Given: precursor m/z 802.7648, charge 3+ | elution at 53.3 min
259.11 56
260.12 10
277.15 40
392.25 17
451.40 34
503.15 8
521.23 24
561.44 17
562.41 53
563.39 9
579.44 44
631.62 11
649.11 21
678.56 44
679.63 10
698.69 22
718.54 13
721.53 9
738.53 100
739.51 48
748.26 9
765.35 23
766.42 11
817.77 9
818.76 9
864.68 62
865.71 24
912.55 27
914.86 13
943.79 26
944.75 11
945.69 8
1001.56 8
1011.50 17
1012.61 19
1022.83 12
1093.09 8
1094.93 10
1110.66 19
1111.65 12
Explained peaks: 864.68 (y5+) | 259.11 (b2-H2O+) | 562.41 (y2-NH3+) | 579.44 (y2+) | 678.56 (y3+) | 277.15 (b2+) | 451.40 (y1+) | 912.55 (b7+) | 943.79 (y11++) | 521.23 (b4+) | 865.71 (y5+ isotope) | 765.35 (b6+) | 698.69 (y7++) | 649.11 (y6++) | 1110.66 (b9+) | 561.44 (y2-H2O+) | 1011.50 (b8+) | 914.86 (b13++) | 1111.65 (b9+ isotope) | 766.42 (b6+ isotope) | 679.63 (y3+ isotope) | 563.39 (y2-NH3+ isotope) | 748.26 (y8++) | 503.15 (b4-H2O+) | 1001.56 (y12++)
Best candidate: (+42.01)-SM(+15.99)EDPFFVVK(+304.21)GEVQK(+304.21)
How sure: 0.99
Modified residues: acetylation on the N-terminus, oxidation on M2, an iTRAQ 8-plex tag on K10 and an iTRAQ 8-plex tag on K15; Formula: C95[13C]14H172N24[15N]2O32S; Bond coverage: 11 of 14; Order not fixed by the main ion series: S1-M2, P5-F6, G11-E12

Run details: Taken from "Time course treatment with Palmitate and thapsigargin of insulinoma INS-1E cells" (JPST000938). In terms of species, the sample is from Rattus rattus. Experimental condition: material: INS-1E insulinoma cells; strain: INS-1E. Proteins were subjected to digestion with trypsin. MS2 spectra: CID, acquired on LTQ Orbitrap Velos. The fragment scans are low resolution (about ±0.5 m/z).